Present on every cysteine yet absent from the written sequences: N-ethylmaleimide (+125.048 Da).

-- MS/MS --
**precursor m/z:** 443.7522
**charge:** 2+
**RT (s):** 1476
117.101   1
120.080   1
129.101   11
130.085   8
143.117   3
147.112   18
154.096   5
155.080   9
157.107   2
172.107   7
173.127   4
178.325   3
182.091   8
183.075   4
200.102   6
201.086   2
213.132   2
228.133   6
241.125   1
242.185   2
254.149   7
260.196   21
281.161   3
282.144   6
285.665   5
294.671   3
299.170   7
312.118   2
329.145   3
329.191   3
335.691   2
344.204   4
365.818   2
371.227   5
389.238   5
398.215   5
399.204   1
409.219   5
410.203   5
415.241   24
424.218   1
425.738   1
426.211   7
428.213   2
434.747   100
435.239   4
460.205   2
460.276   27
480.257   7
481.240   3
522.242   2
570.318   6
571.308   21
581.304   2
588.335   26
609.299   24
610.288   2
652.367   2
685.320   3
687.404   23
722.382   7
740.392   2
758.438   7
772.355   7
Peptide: QAVQAELK (confidence 0.99)
Mods: none
Molecular formula: C38H67N11O13
Error: -2.4 ppm
Matched intensity: 80%
Bond coverage: 7 of 7
Neutral mass: 885.490 Da
Order not shown by the fragments: none
Annotated peaks:
129.101: y1-H2O
130.085: y1-NH3
147.112: y1
172.107: a2
182.091: b2-H2O
183.075: b2-NH3
200.102: b2
201.086: AE internal
228.133: VQ internal
242.185: y2-H2O
260.196: y2
281.161: b3-H2O
282.144: b3-NH3
285.665: y5-H2O²⁺
294.671: y5²⁺
299.170: b3
329.145: QAE internal
335.691: y6-NH3²⁺
344.204: y6²⁺
371.227: y3-H2O
389.238: y3
409.219: b4-H2O
410.203: b4-NH3
428.213: VQAE internal
434.747: prec-H2O²⁺
435.239: prec-NH3²⁺
460.276: y4
480.257: b5-H2O
481.240: b5-NH3
570.318: y5-H2O
571.308: y5-NH3
588.335: y5
609.299: b6-H2O
610.288: b6-NH3
687.404: y6
722.382: b7-H2O
740.392: b7
758.438: y7

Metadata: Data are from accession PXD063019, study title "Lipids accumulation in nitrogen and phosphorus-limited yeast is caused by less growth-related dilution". The study's record names Yarrowia lipolytica and Rhodotorula toruloides. The sample: strain: IFO0880; material: cells; method: label-free data-dependent acquisition, Orbitrap Fusion Lumos. The proteins underwent trypsin digestion. For these spectra the fragmentation method was HCD.